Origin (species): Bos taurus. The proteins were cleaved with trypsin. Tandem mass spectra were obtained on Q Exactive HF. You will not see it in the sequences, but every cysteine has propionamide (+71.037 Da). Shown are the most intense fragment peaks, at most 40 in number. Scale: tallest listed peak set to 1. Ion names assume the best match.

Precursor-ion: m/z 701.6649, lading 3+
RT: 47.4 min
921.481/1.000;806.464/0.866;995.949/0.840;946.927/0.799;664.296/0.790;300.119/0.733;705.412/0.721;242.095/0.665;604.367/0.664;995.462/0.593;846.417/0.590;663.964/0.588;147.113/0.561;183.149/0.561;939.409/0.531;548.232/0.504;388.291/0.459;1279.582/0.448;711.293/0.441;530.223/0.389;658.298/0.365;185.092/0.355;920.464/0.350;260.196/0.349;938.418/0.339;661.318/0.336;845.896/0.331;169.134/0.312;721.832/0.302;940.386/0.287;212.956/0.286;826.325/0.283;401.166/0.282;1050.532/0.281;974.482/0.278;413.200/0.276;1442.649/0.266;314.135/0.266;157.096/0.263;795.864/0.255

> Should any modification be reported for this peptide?
Nope.

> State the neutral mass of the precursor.
It is 2101.973 Da, since (m/z − 1.00728) × 3 gives that value.

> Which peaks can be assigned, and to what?
| m/z | ion |
|---|---|
| 921.481 | y_8 |
| 806.464 | y_7 |
| 946.927 | y_16^2 |
| 664.296 | y_17^3 M+1 |
| 300.119 | internal PSD |
| 705.412 | y_6 |
| 604.367 | y_5 |
| 995.462 | y_17^2 |
| 663.964 | y_17^3 |
| 147.113 | y_1 |
| 183.149 | a_2 |
| 939.409 | b_8 |
| 548.232 | internal PSDTF |
| 388.291 | y_3 |
| 1279.582 | y_11 |
| 711.293 | internal PSDTFY |
| 185.092 | internal PS |
| 260.196 | y_2 |
| 938.418 | y_16-NH3^2 |
| 661.318 | b_6 |
| 845.896 | y_14^2 |
| 721.832 | y_12^2 |
| 401.166 | internal PSDT |
| 1050.532 | y_9 |
| 413.200 | b_4 |
| 1442.649 | y_12 |
| 157.096 | internal PS-CO |

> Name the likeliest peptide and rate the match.
IPSDTFYDNEDTTTDKLK - firm, 99%